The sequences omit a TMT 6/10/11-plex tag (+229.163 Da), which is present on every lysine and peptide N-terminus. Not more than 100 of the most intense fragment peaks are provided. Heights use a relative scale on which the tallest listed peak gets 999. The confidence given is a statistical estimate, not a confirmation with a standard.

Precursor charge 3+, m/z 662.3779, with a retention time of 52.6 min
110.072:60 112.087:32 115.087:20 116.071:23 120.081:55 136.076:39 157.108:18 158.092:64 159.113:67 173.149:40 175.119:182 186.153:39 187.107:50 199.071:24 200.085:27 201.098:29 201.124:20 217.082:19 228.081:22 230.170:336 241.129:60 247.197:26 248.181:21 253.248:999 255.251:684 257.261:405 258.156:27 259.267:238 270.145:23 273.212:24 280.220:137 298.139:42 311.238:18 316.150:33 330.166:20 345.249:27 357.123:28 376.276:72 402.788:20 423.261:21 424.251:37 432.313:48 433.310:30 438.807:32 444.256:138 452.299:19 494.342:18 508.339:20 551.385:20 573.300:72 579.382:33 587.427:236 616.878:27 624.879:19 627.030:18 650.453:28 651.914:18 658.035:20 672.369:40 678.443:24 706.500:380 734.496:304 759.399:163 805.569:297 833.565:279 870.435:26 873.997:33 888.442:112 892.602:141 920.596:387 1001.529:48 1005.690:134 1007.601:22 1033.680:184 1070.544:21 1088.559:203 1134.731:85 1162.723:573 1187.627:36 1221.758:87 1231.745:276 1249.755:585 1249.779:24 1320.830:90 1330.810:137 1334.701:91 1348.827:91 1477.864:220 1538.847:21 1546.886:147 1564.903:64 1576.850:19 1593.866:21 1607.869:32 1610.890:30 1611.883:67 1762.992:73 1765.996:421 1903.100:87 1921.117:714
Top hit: KFVSLESVESVM[Oxidation]R
Certainty: 99%
Chemical formula: C82[13C]8H151N19[15N]2O26S
Cleavages seen: 11 of 12
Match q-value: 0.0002
Residues the ladder does not order: V11-M12
Fragment matches:
* 175.119 = y1
* 587.427 = b1
* 734.496 = b2
* 833.565 = b3
* 920.596 = b4
* 1033.680 = b5
* 1162.723 = b6
* 1249.755 = b7
* 1348.827 = b8
* 1477.864 = b9
* 1564.903 = b10
* 157.108 = y1-H2O
* 158.092 = y1-NH3
* 258.156 = y2-CH4SO
* 444.256 = y4-CH4SO
* 573.300 = y5-CH4SO
* 672.369 = y6-CH4SO
* 759.399 = y7-CH4SO
* 888.442 = y8-CH4SO
* 1001.529 = y9-CH4SO
* 1088.559 = y10-CH4SO
* 1187.627 = y11-CH4SO
* 1334.701 = y12-CH4SO
* 508.339 = b5-H2O^2
* 1231.745 = b7-H2O
* 1330.810 = b8-H2O
* 1546.886 = b10-H2O
* 706.500 = a2
* 805.569 = a3
* 892.602 = a4
* 1005.690 = a5
* 1134.731 = a6
* 1221.758 = a7
* 1320.830 = a8
* 298.139 = internal-ESV-H2O
* 316.150 = internal-ESV
* 330.166 = internal-SLE
* 112.087 = immonium R-NH3
* 120.081 = immonium F
* 230.170 = intact tag

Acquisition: The sample originates from Lathyrus oleraceus subsp. oleraceus. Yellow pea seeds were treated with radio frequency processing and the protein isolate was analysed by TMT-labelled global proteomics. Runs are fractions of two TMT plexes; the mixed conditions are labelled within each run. Sample conditions: material: seed protein isolate. enzyme=trypsin. Which instrument? Q Exactive.